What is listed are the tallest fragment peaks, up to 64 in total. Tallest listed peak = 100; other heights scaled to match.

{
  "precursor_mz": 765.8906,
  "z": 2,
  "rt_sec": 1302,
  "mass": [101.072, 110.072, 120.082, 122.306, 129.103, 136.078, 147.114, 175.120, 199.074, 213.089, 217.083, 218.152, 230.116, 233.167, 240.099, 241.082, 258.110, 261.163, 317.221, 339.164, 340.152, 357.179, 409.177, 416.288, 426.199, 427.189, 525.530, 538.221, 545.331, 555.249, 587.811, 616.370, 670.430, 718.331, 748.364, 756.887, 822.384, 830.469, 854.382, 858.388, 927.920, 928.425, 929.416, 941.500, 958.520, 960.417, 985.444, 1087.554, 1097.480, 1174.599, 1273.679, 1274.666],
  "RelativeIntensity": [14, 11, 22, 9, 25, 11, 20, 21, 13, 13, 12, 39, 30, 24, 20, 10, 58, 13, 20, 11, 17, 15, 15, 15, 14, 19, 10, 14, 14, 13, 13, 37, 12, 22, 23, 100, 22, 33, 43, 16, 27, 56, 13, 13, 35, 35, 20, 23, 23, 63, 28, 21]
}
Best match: QEVSEQDVAEVVAK 99%
Molecular formula: C64H107N17O26 | Monoisotopic mass: 1529.7573 Da | Precursor error: +6.1 ppm | Cleavages seen: 11 of 13 | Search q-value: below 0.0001 | Protein match: Chaperone protein ClpB (clpB, A0A8S0WGE1) | Location: 532-545
Explained peaks: 101.072 [a1], 129.103 [y1-H2O], 147.114 [y1], 199.074 [internal SE-H2O], 217.083 [internal SE], 218.152 [y2], 230.116 [a2], 240.099 [b2-H2O], 241.082 [b2-NH3], 258.110 [b2], 317.221 [y3], 339.164 [b3-H2O], 340.152 [b3-NH3], 357.179 [b3], 416.288 [y4], 426.199 [b4-H2O], 427.189 [b4-NH3], 545.331 [y5], 555.249 [b5-H2O], 587.811 [y11++], 616.370 [y6], 756.887 [parent-H2O++], 830.469 [y8], 941.500 [y9-NH3], 958.520 [y9], 1087.554 [y10], 1097.480 [b10-H2O], 1174.599 [y11], 1273.679 [y12]

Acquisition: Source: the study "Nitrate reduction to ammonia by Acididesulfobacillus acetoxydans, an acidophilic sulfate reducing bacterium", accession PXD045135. Species sampled: Acididesulfobacillus acetoxydans. Experimental condition: strain: DSM 29876; material: cells; medium: anoxic basal medium with glycerol and yeast extract; time: mid-exponential phase; treatment: nitrate as electron acceptor (20 mM nitrate). The protease used was trypsin. For these measurements the instrument was Orbitrap Exploris 480 and fragmentation was done by HCD.